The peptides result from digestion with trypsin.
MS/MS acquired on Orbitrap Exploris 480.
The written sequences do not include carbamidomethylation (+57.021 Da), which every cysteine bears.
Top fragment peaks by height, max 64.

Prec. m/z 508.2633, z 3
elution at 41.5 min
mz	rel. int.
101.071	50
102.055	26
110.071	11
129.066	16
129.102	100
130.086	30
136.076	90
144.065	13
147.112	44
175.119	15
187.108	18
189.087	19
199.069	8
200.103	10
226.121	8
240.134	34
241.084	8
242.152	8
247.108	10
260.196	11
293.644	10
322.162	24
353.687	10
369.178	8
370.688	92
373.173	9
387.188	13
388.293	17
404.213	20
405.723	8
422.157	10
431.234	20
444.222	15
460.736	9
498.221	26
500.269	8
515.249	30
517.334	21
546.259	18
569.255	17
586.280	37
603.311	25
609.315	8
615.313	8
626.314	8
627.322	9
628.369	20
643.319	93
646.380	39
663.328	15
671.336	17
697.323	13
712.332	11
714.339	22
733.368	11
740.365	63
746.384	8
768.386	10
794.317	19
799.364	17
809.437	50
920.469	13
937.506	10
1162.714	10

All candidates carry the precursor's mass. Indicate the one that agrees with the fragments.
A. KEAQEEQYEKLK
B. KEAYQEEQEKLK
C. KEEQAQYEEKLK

C, peptide KEEQAQYEEKLK.

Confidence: 99%
Ion assignments:
Imm-Q	101.071
Imm-E	102.055
y1-H2O	129.102
y1-NH3	130.086
Imm-Y	136.076
y1	147.112
b2-H2O	240.134
y2	260.196
b5++	293.644
b3-H2O	369.178
b3	387.188
y3	388.293
YEE internal	422.157
y7-NH3++	460.736
b4-NH3	498.221
EEKL internal	500.269
b4	515.249
y4	517.334
b5-NH3	569.255
b5	586.280
y5-H2O	628.369
y5	646.380
b6-NH3	697.323
b6	714.339
y6	809.437
y7-NH3	920.469
y7	937.506